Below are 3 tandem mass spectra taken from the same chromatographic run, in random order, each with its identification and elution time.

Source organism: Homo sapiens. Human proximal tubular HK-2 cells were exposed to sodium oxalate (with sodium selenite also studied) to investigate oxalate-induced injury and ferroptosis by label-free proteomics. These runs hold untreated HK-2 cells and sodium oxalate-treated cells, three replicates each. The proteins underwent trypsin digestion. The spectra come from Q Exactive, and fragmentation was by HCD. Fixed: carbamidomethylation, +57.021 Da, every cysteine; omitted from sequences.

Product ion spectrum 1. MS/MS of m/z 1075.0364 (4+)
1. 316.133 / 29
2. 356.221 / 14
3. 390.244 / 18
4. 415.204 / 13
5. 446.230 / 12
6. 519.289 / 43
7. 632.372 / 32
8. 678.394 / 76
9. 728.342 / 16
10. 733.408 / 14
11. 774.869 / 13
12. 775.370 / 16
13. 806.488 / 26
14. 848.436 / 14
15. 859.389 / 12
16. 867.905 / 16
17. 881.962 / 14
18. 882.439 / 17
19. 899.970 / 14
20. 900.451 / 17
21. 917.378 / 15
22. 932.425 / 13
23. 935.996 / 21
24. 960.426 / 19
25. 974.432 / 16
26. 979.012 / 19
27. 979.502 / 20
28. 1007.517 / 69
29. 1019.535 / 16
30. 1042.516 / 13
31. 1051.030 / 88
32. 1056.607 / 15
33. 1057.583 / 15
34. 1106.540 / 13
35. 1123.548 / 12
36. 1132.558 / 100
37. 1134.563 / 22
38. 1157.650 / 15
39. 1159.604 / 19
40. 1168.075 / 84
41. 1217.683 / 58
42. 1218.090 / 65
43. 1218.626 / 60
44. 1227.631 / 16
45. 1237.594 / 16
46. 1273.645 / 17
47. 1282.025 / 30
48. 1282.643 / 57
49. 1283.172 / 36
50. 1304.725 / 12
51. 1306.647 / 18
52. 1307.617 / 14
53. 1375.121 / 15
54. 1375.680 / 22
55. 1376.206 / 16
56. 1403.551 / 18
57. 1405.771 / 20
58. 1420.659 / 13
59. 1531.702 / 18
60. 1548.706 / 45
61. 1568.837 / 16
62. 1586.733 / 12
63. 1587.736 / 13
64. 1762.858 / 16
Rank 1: YLLEITDGNSEANQWEVAYSGSATEYTFTHLKPGTLYK
Match probability: 0.99
Ion assignments:
1. 316.133 / 29 "unassigned"
2. 356.221 / 14 "unassigned"
3. 390.244 / 18 "b3"
4. 415.204 / 13 "unassigned"
5. 446.230 / 12 "unassigned"
6. 519.289 / 43 "b4"
7. 632.372 / 32 "b5"
8. 678.394 / 76 "y6"
9. 728.342 / 16 "unassigned"
10. 733.408 / 14 "b6"
11. 774.869 / 13 "unassigned"
12. 775.370 / 16 "unassigned"
13. 806.488 / 26 "y7"
14. 848.436 / 14 "b7"
15. 859.389 / 12 "unassigned"
16. 867.905 / 16 "unassigned"
17. 881.962 / 14 "unassigned"
18. 882.439 / 17 "unassigned"
19. 899.970 / 14 "y15++"
20. 900.451 / 17 "unassigned"
21. 917.378 / 15 "unassigned"
22. 932.425 / 13 "unassigned"
23. 935.996 / 21 "unassigned"
24. 960.426 / 19 "unassigned"
25. 974.432 / 16 "unassigned"
26. 979.012 / 19 "y17++"
27. 979.502 / 20 "unassigned"
28. 1007.517 / 69 "y18++"
29. 1019.535 / 16 "unassigned"
30. 1042.516 / 13 "y19-NH3++"
31. 1051.030 / 88 "y19++"
32. 1056.607 / 15 "y9"
33. 1057.583 / 15 "unassigned"
34. 1106.540 / 13 "b10"
35. 1123.548 / 12 "y20-H2O++"
36. 1132.558 / 100 "y20++"
37. 1134.563 / 22 "unassigned"
38. 1157.650 / 15 "y10"
39. 1159.604 / 19 "unassigned"
40. 1168.075 / 84 "y21++"
41. 1217.683 / 58 "unassigned"
42. 1218.090 / 65 "unassigned"
43. 1218.626 / 60 "unassigned"
44. 1227.631 / 16 "unassigned"
45. 1237.594 / 16 "unassigned"
46. 1273.645 / 17 "y23-NH3++"
47. 1282.025 / 30 "unassigned"
48. 1282.643 / 57 "unassigned"
49. 1283.172 / 36 "unassigned"
50. 1304.725 / 12 "y11"
51. 1306.647 / 18 "unassigned"
52. 1307.617 / 14 "unassigned"
53. 1375.121 / 15 "unassigned"
54. 1375.680 / 22 "unassigned"
55. 1376.206 / 16 "unassigned"
56. 1403.551 / 18 "unassigned"
57. 1405.771 / 20 "y12"
58. 1420.659 / 13 "b13"
59. 1531.702 / 18 "b14-NH3"
60. 1548.706 / 45 "b14"
61. 1568.837 / 16 "y13"
62. 1586.733 / 12 "unassigned"
63. 1587.736 / 13 "y28-NH3++"
64. 1762.858 / 16 "unassigned"
Retention time: 123.1 min

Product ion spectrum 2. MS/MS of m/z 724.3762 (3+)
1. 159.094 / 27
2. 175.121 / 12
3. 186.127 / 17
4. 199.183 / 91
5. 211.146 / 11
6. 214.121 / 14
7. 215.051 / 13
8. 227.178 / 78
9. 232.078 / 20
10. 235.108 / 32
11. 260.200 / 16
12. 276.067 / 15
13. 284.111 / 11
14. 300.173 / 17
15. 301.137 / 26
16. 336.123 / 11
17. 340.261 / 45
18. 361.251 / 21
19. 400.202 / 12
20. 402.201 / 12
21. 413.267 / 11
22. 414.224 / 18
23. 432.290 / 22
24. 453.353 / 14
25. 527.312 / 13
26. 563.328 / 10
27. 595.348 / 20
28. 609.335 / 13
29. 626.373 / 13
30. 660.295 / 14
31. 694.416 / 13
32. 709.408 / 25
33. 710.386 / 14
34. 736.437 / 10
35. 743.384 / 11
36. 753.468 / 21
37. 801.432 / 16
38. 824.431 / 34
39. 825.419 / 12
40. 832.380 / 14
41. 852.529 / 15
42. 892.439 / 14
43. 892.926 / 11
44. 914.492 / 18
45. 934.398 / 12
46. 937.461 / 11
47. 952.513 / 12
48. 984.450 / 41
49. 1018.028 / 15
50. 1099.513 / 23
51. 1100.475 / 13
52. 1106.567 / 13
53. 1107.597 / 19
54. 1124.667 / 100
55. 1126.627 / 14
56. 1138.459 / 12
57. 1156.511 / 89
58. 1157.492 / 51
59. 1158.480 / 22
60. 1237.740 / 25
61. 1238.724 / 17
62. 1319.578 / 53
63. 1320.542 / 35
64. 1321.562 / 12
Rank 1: LILLWNVYGDCDNYATLK
Match probability: 0.99
Ion assignments:
1. 159.094 / 27 "Imm-W"
2. 175.121 / 12 "unassigned"
3. 186.127 / 17 "unassigned"
4. 199.183 / 91 "a2"
5. 211.146 / 11 "unassigned"
6. 214.121 / 14 "unassigned"
7. 215.051 / 13 "unassigned"
8. 227.178 / 78 "b2"
9. 232.078 / 20 "unassigned"
10. 235.108 / 32 "unassigned"
11. 260.200 / 16 "y2"
12. 276.067 / 15 "unassigned"
13. 284.111 / 11 "unassigned"
14. 300.173 / 17 "unassigned"
15. 301.137 / 26 "unassigned"
16. 336.123 / 11 "internal YGD"
17. 340.261 / 45 "b3"
18. 361.251 / 21 "y3"
19. 400.202 / 12 "internal WNV"
20. 402.201 / 12 "unassigned"
21. 413.267 / 11 "unassigned"
22. 414.224 / 18 "unassigned"
23. 432.290 / 22 "y4"
24. 453.353 / 14 "b4"
25. 527.312 / 13 "unassigned"
26. 563.328 / 10 "unassigned"
27. 595.348 / 20 "y5"
28. 609.335 / 13 "unassigned"
29. 626.373 / 13 "unassigned"
30. 660.295 / 14 "y11++"
31. 694.416 / 13 "unassigned"
32. 709.408 / 25 "y6"
33. 710.386 / 14 "unassigned"
34. 736.437 / 10 "b6-NH3"
35. 743.384 / 11 "unassigned"
36. 753.468 / 21 "b6"
37. 801.432 / 16 "unassigned"
38. 824.431 / 34 "y7"
39. 825.419 / 12 "unassigned"
40. 832.380 / 14 "unassigned"
41. 852.529 / 15 "b7"
42. 892.439 / 14 "unassigned"
43. 892.926 / 11 "unassigned"
44. 914.492 / 18 "unassigned"
45. 934.398 / 12 "unassigned"
46. 937.461 / 11 "unassigned"
47. 952.513 / 12 "unassigned"
48. 984.450 / 41 "y8"
49. 1018.028 / 15 "unassigned"
50. 1099.513 / 23 "unassigned"
51. 1100.475 / 13 "unassigned"
52. 1106.567 / 13 "unassigned"
53. 1107.597 / 19 "unassigned"
54. 1124.667 / 100 "unassigned"
55. 1126.627 / 14 "unassigned"
56. 1138.459 / 12 "unassigned"
57. 1156.511 / 89 "y10"
58. 1157.492 / 51 "unassigned"
59. 1158.480 / 22 "unassigned"
60. 1237.740 / 25 "unassigned"
61. 1238.724 / 17 "unassigned"
62. 1319.578 / 53 "y11"
63. 1320.542 / 35 "unassigned"
64. 1321.562 / 12 "unassigned"
Retention time: 136.2 min

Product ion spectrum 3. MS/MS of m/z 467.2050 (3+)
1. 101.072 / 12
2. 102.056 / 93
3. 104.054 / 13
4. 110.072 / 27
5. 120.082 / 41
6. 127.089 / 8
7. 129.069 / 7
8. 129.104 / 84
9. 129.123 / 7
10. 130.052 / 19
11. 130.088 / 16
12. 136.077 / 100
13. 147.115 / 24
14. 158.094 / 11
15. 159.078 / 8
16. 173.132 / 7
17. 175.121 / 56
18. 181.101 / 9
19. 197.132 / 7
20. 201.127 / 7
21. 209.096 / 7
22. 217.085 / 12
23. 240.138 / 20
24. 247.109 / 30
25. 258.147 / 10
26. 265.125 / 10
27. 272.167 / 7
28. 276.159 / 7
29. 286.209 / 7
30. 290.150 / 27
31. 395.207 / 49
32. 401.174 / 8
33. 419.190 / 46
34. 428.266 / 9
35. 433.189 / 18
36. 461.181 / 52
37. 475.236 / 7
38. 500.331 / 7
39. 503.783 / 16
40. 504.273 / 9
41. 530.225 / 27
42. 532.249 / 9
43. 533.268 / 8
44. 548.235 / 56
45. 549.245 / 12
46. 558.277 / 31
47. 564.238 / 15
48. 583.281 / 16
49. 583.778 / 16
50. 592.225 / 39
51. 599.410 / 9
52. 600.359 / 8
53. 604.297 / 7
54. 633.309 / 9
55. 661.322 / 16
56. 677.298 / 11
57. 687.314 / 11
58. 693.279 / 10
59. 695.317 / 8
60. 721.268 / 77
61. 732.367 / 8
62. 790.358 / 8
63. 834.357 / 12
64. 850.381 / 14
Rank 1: EPDHMELEEDR
Match probability: 0.99
Ion assignments:
1. 101.072 / 12 "unassigned"
2. 102.056 / 93 "a1"
3. 104.054 / 13 "Imm-M"
4. 110.072 / 27 "Imm-H"
5. 120.082 / 41 "unassigned"
6. 127.089 / 8 "unassigned"
7. 129.069 / 7 "unassigned"
8. 129.104 / 84 "unassigned"
9. 129.123 / 7 "unassigned"
10. 130.052 / 19 "unassigned"
11. 130.088 / 16 "unassigned"
12. 136.077 / 100 "unassigned"
13. 147.115 / 24 "unassigned"
14. 158.094 / 11 "y1-NH3"
15. 159.078 / 8 "unassigned"
16. 173.132 / 7 "unassigned"
17. 175.121 / 56 "y1"
18. 181.101 / 9 "unassigned"
19. 197.132 / 7 "unassigned"
20. 201.127 / 7 "unassigned"
21. 209.096 / 7 "b2-H2O"
22. 217.085 / 12 "unassigned"
23. 240.138 / 20 "unassigned"
24. 247.109 / 30 "unassigned"
25. 258.147 / 10 "unassigned"
26. 265.125 / 10 "unassigned"
27. 272.167 / 7 "unassigned"
28. 276.159 / 7 "unassigned"
29. 286.209 / 7 "unassigned"
30. 290.150 / 27 "y2"
31. 395.207 / 49 "unassigned"
32. 401.174 / 8 "y3-H2O"
33. 419.190 / 46 "y3"
34. 428.266 / 9 "unassigned"
35. 433.189 / 18 "unassigned"
36. 461.181 / 52 "b4-H2O"
37. 475.236 / 7 "unassigned"
38. 500.331 / 7 "unassigned"
39. 503.783 / 16 "unassigned"
40. 504.273 / 9 "unassigned"
41. 530.225 / 27 "y4-H2O"
42. 532.249 / 9 "unassigned"
43. 533.268 / 8 "unassigned"
44. 548.235 / 56 "y4"
45. 549.245 / 12 "unassigned"
46. 558.277 / 31 "unassigned"
47. 564.238 / 15 "unassigned"
48. 583.281 / 16 "unassigned"
49. 583.778 / 16 "unassigned"
50. 592.225 / 39 "b5-H2O"
51. 599.410 / 9 "unassigned"
52. 600.359 / 8 "unassigned"
53. 604.297 / 7 "unassigned"
54. 633.309 / 9 "unassigned"
55. 661.322 / 16 "y5"
56. 677.298 / 11 "unassigned"
57. 687.314 / 11 "unassigned"
58. 693.279 / 10 "unassigned"
59. 695.317 / 8 "unassigned"
60. 721.268 / 77 "b6-H2O"
61. 732.367 / 8 "unassigned"
62. 790.358 / 8 "y6"
63. 834.357 / 12 "b7-H2O"
64. 850.381 / 14 "unassigned"
Retention time: 18.0 min